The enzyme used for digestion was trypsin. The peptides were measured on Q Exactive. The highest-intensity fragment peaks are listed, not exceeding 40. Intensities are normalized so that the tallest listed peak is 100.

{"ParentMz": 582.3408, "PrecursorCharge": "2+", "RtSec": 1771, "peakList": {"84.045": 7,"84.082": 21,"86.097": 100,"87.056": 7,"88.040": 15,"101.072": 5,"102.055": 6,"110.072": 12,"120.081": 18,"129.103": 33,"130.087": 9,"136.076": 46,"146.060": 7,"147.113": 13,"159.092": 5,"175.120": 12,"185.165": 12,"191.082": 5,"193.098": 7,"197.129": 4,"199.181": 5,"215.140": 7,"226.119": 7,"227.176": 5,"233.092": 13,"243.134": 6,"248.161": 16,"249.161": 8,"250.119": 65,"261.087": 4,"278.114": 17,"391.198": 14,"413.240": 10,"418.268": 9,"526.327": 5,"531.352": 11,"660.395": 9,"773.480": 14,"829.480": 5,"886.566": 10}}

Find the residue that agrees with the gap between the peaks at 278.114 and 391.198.
Measured gap 113.084 versus residue mass 113.084: a match to leucine or isoleucine (L/I).

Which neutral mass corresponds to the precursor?
1162.667 Da, which is the difference m/z − 1.00728 multiplied by 2.

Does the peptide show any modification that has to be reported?
None to report.

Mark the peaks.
[(84.045, "imm. E-H2O"), (84.082, "imm. K-NH3"), (86.097, "imm. L/I"), (87.056, "a(1)+"), (102.055, "imm. E"), (129.103, "y(1)-H2O+"), (130.087, "y(1)-NH3+"), (136.076, "imm. Y"), (147.113, "y(1)+"), (197.129, "IT-H2O internal"), (199.181, "LL-CO internal"), (215.140, "IT internal"), (227.176, "LL internal"), (243.134, "LE internal"), (248.161, "y(2)+"), (250.119, "a(2)+"), (261.087, "b(2)-NH3+"), (278.114, "b(2)+"), (391.198, "b(3)+"), (413.240, "LELG internal"), (418.268, "y(4)+"), (531.352, "y(5)+"), (660.395, "y(6)+"), (773.480, "y(7)+"), (886.566, "y(8)+")]

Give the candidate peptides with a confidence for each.
NYLLELGITK (prob. 0.99)